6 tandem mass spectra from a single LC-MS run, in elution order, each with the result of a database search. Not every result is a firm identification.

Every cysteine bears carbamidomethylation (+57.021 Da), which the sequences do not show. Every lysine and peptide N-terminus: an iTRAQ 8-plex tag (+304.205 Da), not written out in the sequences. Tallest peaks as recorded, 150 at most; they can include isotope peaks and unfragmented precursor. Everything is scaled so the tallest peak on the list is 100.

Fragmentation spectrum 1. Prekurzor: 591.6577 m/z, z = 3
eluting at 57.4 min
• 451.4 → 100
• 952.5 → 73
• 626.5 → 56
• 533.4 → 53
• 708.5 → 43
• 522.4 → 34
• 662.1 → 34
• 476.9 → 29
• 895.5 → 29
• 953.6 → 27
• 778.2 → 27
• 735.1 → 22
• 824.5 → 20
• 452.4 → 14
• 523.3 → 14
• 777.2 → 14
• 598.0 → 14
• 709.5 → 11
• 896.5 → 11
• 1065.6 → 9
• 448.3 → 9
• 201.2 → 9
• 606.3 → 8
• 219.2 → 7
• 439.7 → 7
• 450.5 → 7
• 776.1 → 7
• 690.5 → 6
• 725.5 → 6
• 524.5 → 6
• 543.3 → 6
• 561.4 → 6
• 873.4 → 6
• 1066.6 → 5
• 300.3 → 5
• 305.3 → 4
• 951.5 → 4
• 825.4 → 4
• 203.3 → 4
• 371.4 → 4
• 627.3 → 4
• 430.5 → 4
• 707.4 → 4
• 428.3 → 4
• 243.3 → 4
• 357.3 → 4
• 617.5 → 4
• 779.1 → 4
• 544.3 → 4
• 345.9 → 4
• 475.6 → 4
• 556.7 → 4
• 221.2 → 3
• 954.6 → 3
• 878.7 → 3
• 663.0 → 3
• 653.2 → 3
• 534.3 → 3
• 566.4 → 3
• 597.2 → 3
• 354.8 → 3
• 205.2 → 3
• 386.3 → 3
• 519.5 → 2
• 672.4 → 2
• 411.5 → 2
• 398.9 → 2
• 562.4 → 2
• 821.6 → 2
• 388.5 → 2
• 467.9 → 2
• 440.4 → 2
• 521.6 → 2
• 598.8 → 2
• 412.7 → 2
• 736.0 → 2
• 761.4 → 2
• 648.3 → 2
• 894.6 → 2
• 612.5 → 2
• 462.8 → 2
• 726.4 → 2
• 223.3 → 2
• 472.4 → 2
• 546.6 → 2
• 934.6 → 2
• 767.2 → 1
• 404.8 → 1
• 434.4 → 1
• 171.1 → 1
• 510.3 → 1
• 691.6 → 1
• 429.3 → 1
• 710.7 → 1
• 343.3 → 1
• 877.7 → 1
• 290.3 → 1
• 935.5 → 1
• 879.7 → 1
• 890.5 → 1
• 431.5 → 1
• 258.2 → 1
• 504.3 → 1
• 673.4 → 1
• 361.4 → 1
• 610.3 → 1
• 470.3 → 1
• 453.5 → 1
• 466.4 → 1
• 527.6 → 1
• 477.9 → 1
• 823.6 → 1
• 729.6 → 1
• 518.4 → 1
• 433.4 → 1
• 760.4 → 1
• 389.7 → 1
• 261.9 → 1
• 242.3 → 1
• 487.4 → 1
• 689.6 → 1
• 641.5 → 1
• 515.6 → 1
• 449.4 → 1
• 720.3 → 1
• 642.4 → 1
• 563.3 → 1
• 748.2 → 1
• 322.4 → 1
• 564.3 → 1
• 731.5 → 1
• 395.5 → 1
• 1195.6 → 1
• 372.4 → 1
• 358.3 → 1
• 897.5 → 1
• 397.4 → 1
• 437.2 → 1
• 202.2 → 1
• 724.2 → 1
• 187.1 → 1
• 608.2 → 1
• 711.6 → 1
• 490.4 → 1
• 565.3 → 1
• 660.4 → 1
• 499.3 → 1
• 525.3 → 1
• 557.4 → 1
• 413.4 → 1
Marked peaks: 451.4 (y1 +K), 522.4 (y2 +A), 708.5 (y4 +EG), 354.8 (y4²⁺), 821.6 (y5 +L), 411.5 (y5²⁺), 878.7 (y6 +G), 475.6 (y7²⁺ +A), 725.5 (b3 +W(+31.99)SD), 824.5 (b4 +V), 895.5 (b5 +A), 448.3 (b5²⁺), 952.5 (b6 +G), 476.9 (b6²⁺), 1065.6 (b7 +L), 533.4 (b7²⁺), 598.0 (b8²⁺ +E), 662.1 (b10²⁺ +GA), 690.5 (y4-H2O), 707.4 (b3-H2O), 452.4 (y1 13C), 691.6 (y4-H2O 13C), 709.5 (y4 13C), 726.4 (b3 13C), 825.4 (b4 13C), 879.7 (y6 13C), 896.5 (b5 13C), 953.6 (b6 13C), 1066.6 (b7 13C)
What it could be:
1. W(+31.99)SDVAGLEGAK | very likely, 90%
Monoisotopic mass: 1771.9566 Da
Stretches of unproven order: W1-D3

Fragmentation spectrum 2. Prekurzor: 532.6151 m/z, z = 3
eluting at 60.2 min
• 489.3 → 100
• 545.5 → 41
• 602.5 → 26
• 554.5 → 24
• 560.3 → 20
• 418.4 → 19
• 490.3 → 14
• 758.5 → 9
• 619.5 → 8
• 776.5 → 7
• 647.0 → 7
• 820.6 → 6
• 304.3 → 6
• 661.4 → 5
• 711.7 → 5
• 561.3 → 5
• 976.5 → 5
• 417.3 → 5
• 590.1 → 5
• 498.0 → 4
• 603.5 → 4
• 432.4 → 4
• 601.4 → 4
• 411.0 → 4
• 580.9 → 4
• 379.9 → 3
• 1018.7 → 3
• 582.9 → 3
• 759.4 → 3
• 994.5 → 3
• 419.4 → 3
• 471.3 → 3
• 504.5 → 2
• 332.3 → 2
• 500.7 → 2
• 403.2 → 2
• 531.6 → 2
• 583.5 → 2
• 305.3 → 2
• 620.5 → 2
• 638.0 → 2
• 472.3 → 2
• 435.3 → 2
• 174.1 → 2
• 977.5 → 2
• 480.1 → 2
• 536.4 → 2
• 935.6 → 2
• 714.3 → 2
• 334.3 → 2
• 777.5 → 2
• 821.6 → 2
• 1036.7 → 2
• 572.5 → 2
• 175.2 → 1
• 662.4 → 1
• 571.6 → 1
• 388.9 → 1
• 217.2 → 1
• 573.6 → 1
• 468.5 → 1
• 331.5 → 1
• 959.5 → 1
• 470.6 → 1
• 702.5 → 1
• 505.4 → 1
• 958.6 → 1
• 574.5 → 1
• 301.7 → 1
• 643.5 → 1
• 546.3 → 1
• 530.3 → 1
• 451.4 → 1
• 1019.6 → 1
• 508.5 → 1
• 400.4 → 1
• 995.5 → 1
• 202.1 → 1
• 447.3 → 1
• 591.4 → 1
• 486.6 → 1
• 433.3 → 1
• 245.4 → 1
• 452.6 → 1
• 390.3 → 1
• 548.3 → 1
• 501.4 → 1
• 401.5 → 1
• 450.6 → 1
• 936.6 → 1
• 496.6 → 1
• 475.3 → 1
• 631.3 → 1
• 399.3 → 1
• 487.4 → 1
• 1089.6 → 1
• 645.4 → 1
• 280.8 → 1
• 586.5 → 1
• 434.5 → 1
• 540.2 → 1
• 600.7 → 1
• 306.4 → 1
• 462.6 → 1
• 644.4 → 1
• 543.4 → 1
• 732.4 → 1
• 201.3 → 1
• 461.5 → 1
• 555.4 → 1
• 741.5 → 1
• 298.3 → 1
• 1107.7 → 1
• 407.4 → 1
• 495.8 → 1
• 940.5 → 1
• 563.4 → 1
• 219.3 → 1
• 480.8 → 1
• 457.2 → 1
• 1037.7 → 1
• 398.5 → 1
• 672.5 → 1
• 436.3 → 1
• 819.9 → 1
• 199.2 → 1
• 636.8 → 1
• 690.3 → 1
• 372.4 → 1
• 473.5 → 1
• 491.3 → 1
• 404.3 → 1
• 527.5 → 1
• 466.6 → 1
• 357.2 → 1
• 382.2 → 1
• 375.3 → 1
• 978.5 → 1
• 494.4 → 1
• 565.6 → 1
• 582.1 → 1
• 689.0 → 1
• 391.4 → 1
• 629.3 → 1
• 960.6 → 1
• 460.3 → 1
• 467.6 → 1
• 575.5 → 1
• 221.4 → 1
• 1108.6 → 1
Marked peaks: 304.3 (y2 +ER), 432.4 (y3 +Q), 489.3 (y4 +G), 560.3 (y5 +A), 661.4 (y6 +T), 776.5 (y7 +D), 994.5 (y8 +W(+31.99)), 498.0 (y8²⁺), 590.1 (y10²⁺ +AI), 418.4 (b1 +L), 602.5 (b3 +AI), 820.6 (b4 +W(+31.99)), 582.9 (b8²⁺), 647.0 (b9²⁺ +Q), 711.7 (b10²⁺ +E), 758.5 (y7-H2O), 379.9 (y7-H2O²⁺), 976.5 (y8-H2O), 580.9 (y10-H2O²⁺), 1018.7 (b6-H2O), 638.0 (b9-H2O²⁺), 545.5 (b7-H2O²⁺ or y9-H2O²⁺), 554.5 (y9²⁺ or b7²⁺), 419.4 (b1 13C), 433.3 (y3 13C), 490.3 (y4 13C), 561.3 (y5 13C), 603.5 (b3 13C), 662.4 (y6 13C), 777.5 (y7 13C), 821.6 (b4 13C), 977.5 (y8-H2O 13C), 995.5 (y8 13C), 1019.6 (b6-H2O 13C)
What it could be:
1. LAIW(+31.99)DTAGQER | very likely, 90%
Monoisotopic mass: 1594.8258 Da
Stretches of unproven order: A2-I3

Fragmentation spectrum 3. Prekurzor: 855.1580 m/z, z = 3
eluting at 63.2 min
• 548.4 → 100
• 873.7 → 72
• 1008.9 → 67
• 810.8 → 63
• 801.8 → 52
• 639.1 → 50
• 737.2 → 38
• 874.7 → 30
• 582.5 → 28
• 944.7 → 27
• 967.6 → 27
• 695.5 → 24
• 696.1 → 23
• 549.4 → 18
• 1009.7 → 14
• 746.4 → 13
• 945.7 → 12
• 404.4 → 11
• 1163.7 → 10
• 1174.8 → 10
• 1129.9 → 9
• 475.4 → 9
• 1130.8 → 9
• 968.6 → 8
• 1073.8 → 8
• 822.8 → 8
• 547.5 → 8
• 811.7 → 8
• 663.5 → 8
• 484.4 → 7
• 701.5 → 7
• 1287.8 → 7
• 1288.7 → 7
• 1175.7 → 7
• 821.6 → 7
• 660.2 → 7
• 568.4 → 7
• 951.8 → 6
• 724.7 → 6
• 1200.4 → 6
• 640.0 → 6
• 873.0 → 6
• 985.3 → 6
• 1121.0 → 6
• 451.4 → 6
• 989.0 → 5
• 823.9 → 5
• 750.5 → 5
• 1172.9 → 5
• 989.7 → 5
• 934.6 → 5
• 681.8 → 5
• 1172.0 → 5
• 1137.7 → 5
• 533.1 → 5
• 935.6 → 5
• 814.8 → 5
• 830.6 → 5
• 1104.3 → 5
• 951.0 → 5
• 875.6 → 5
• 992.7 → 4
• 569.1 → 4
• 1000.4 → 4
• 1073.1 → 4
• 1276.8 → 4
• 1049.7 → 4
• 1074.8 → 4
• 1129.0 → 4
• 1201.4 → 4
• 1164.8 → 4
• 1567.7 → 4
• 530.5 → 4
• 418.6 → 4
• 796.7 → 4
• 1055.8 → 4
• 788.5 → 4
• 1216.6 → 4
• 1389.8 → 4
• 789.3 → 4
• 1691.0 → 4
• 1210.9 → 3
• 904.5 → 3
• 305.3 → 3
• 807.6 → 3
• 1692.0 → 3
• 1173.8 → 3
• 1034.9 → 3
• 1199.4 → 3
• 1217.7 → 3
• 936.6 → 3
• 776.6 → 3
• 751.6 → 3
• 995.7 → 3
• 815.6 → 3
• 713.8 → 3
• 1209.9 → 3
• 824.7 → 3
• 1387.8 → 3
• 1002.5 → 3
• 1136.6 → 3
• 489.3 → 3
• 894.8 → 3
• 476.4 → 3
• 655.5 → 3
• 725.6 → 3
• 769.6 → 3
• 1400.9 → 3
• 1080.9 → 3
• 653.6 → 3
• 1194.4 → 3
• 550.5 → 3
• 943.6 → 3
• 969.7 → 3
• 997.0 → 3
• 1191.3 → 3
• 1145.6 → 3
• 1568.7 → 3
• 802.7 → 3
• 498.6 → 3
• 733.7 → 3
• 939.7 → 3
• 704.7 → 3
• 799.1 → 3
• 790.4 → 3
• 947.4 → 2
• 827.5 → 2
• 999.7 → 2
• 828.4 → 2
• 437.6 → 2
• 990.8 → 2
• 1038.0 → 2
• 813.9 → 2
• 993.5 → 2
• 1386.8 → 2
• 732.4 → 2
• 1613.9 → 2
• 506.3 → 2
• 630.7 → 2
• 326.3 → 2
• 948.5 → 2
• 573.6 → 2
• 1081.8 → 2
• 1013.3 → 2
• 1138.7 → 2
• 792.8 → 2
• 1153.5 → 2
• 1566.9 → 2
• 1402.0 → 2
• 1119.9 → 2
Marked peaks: 451.4 (y1 +K), 548.4 (y2 +P), 663.5 (y3 +N(+0.98)), 776.6 (y4 +L), 873.7 (y5 +P), 944.7 (y6 +A), 1073.8 (y7 +E), 1174.8 (y8 +T), 1287.8 (y9 +L), 1400.9 (y10 +L), 750.5 (y11²⁺ +V), 799.1 (y12²⁺ +P), 404.4 (b1 +V), 475.4 (b2 +A), 701.5 (b4 +PE), 830.6 (b5 +E), 967.6 (b6 +H), 1163.7 (b8 +PV), 582.5 (b8²⁺), 1276.8 (b9 +L), 639.1 (b9²⁺), 1389.8 (b10 +L), 695.5 (b10²⁺), 746.4 (b11²⁺ +T), 810.8 (b12²⁺ +E), 1691.0 (b13 +A), 1008.9 (b16²⁺ +PLN(+0.98)), 530.5 (y2-H2O), 1055.8 (y7-H2O), 737.2 (b11-H2O²⁺), 801.8 (b12-H2O²⁺), 476.4 (b2 13C), 549.4 (y2 13C), 874.7 (y5 13C), 945.7 (y6 13C), 968.6 (b6 13C), 1074.8 (y7 13C), 1164.8 (b8 13C), 1175.7 (y8 13C), 1288.7 (y9 13C), 1402.0 (y10 13C), 1692.0 (b13 13C)
What it could be:
1. VAPEEHPVLLTEAPLN(+0.98)PK | near certain, 99%
Monoisotopic mass: 2562.4519 Da
Stretches of unproven order: P3-E4

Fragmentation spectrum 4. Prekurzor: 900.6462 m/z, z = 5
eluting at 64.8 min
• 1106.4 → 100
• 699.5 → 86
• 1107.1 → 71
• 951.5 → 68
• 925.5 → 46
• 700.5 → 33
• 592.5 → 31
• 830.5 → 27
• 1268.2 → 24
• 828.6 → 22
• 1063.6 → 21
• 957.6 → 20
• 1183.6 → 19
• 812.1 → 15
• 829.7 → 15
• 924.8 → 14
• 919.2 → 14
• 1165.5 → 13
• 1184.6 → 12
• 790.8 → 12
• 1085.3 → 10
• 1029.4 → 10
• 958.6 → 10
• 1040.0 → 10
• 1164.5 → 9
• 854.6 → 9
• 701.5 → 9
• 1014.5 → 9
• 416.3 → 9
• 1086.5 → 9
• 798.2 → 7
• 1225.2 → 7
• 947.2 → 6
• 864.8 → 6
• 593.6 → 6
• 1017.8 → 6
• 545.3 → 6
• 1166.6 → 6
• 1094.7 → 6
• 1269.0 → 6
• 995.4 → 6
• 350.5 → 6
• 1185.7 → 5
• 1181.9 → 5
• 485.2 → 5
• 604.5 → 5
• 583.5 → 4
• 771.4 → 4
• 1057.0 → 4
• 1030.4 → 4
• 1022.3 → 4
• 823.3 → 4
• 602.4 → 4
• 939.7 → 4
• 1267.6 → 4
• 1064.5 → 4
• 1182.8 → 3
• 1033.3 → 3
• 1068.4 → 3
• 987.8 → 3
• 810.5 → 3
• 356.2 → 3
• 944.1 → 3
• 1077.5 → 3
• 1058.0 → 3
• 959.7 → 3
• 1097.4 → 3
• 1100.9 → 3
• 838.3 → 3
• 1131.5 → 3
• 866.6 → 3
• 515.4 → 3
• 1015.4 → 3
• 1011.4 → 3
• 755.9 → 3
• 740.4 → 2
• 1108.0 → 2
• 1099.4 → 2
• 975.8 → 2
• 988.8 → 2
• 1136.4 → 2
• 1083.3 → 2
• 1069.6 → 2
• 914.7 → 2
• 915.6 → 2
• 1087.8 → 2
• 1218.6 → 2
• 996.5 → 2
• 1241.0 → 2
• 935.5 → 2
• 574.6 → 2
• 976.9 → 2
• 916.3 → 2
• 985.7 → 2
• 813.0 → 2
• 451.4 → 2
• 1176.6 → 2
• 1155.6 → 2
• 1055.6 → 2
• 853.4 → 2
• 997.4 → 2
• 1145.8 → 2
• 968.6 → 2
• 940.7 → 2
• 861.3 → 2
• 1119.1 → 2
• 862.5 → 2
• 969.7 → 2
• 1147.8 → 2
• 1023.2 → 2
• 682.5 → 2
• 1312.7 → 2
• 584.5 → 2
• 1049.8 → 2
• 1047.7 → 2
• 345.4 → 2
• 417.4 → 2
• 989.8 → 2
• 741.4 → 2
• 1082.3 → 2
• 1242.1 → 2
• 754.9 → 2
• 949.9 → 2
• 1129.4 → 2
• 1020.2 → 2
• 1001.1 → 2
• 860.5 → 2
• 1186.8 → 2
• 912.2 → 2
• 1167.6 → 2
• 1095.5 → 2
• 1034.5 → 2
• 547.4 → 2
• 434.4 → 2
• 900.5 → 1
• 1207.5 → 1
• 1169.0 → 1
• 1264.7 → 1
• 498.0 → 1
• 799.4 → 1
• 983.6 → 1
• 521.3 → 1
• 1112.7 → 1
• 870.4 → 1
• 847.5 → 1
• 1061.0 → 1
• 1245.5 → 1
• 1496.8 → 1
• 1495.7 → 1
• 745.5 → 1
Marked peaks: none
What it could be: unidentified

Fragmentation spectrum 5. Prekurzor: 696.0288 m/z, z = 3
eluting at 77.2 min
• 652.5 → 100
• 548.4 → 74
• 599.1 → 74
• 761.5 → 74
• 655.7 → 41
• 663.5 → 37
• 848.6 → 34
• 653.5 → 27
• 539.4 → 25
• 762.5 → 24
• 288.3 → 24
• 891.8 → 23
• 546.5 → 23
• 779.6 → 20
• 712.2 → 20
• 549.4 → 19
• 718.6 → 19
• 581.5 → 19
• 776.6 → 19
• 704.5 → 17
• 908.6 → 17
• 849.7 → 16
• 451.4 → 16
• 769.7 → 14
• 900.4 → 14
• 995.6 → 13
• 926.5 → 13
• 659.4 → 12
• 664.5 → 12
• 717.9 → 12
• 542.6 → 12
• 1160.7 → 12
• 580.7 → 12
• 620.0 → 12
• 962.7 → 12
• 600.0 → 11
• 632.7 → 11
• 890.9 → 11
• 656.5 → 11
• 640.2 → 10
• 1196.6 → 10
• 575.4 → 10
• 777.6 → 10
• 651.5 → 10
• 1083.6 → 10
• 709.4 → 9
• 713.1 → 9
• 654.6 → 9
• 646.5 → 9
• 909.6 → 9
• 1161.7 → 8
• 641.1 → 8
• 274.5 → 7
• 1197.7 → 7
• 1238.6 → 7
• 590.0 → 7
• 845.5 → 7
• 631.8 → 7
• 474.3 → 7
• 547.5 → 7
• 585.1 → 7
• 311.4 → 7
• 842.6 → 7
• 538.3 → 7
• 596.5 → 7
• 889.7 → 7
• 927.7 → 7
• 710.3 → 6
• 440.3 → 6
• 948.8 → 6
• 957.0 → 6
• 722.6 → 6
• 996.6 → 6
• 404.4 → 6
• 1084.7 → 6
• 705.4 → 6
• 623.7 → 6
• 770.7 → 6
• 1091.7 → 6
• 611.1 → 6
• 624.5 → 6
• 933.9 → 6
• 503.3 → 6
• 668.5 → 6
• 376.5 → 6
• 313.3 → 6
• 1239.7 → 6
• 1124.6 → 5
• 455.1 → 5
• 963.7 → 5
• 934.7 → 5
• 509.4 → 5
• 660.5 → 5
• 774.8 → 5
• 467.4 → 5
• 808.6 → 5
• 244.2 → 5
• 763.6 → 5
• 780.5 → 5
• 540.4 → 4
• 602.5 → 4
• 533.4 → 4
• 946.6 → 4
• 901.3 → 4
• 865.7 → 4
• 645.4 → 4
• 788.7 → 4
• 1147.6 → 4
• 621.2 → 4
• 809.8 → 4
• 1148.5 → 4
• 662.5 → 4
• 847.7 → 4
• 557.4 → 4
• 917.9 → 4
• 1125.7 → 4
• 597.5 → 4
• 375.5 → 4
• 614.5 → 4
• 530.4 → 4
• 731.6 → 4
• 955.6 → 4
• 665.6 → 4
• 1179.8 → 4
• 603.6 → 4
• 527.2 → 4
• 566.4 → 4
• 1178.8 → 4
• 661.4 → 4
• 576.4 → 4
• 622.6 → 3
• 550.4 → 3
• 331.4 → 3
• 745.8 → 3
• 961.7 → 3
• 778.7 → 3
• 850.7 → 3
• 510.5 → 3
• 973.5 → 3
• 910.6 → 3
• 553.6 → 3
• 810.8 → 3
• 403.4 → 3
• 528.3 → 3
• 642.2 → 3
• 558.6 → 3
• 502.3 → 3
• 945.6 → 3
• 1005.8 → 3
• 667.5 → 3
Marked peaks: none
What it could be: no peptide assigned

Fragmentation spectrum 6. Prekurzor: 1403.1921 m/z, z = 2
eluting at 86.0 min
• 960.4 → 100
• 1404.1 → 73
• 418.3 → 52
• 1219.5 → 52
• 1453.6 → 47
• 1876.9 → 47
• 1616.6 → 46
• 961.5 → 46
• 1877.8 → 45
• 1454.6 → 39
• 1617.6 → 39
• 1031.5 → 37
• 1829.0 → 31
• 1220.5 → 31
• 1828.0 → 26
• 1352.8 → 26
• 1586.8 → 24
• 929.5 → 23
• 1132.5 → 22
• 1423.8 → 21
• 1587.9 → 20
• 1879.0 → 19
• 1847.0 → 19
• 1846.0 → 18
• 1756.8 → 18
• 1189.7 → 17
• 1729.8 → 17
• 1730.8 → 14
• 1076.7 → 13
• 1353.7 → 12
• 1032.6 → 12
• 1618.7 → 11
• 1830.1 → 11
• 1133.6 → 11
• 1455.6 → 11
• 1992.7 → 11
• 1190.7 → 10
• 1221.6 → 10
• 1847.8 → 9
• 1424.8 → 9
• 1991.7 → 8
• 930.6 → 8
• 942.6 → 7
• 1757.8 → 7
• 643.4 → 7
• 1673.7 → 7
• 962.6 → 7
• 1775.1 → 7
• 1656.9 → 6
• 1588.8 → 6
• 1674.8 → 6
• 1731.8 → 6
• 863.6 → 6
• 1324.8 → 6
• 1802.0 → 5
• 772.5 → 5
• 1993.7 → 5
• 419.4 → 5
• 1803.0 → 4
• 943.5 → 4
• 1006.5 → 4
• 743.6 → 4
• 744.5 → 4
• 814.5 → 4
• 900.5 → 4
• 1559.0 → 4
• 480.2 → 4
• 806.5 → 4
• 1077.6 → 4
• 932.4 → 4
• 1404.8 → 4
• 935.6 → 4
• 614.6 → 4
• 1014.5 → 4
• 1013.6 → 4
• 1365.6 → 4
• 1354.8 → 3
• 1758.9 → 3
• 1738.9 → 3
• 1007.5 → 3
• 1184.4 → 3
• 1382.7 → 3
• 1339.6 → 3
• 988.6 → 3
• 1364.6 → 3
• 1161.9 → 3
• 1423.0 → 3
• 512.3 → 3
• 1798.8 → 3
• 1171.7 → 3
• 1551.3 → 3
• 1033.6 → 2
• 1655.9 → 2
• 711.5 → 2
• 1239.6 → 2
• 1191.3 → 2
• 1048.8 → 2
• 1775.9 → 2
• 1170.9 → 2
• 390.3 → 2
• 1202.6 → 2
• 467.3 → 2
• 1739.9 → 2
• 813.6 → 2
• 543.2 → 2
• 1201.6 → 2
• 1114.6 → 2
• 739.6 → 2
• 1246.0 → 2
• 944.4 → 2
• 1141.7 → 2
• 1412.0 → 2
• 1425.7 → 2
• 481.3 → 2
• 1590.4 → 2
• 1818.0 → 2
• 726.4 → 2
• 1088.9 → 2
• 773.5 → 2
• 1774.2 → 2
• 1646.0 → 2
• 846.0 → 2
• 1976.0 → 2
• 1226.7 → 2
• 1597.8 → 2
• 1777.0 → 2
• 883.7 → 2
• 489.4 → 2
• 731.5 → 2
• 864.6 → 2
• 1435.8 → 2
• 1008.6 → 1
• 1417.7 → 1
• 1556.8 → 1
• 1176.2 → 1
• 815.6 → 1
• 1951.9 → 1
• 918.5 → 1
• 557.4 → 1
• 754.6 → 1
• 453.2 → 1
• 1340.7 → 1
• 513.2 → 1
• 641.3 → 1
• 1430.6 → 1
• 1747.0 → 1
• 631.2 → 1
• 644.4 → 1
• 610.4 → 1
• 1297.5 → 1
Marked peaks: 480.2 (y3 +SW(+31.99)R), 643.4 (y4 +Y), 806.5 (y5 +Y), 960.4 (y7 +PG), 1031.5 (y8 +A), 1132.5 (y9 +T), 1219.5 (y10 +S), 1382.7 (y11 +Y), 1453.6 (y12 +A), 1616.6 (y13 +Y), 1729.8 (y14 +L), 1876.9 (y15 +F), 418.3 (b1 +I), 614.6 (b3 +PV), 743.6 (b4 +E), 814.5 (b5 +A), 929.5 (b6 +D), 1076.7 (b7 +F), 1189.7 (b8 +L), 1352.8 (b9 +Y), 1423.8 (b10 +A), 1586.8 (b11 +Y), 1673.7 (b12 +S), 1846.0 (b14 +TA), 1014.5 (y8-NH3), 1114.6 (y9-H2O), 1201.6 (y10-H2O), 1364.6 (y11-H2O), 1365.6 (y11-NH3), 1171.7 (b8-H2O), 1655.9 (b12-H2O), 1756.8 (b13-H2O), 1828.0 (b14-H2O), 390.3 (a1), 1324.8 (a9), 419.4 (b1 13C), 644.4 (y4 13C), 815.6 (b5 13C), 930.6 (b6 13C), 961.5 (y7 13C), 1032.6 (y8 13C), 1077.6 (b7 13C), 1133.6 (y9 13C), 1190.7 (b8 13C), 1220.5 (y10 13C), 1353.7 (b9 13C), 1424.8 (b10 13C), 1454.6 (y12 13C), 1587.9 (b11 13C), 1617.6 (y13 13C), 1674.8 (b12 13C), 1730.8 (y14 13C), 1757.8 (b13-H2O 13C), 1829.0 (b14-H2O 13C), 1847.0 (b14 13C), 1877.8 (y15 13C)
What it could be:
1. IPVEADFLYAYSTAPGYYSW(+31.99)R | very likely, 85%
2. other | long shot, 15%
Monoisotopic mass: 2804.3641 Da
Stretches of unproven order: P2-V3, P15-G16, S19-R21

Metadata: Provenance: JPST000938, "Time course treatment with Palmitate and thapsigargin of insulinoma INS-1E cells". Species sampled: Rattus rattus. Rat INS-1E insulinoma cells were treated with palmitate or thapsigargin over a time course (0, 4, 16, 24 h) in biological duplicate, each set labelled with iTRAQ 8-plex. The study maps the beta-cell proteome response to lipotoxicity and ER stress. Experimental condition: material: INS-1E insulinoma cells; strain: INS-1E. The proteins underwent trypsin digestion. Tandem mass spectra were obtained on LTQ Orbitrap Velos by means of CID fragmentation. Fragment tolerance: 0.5 m/z.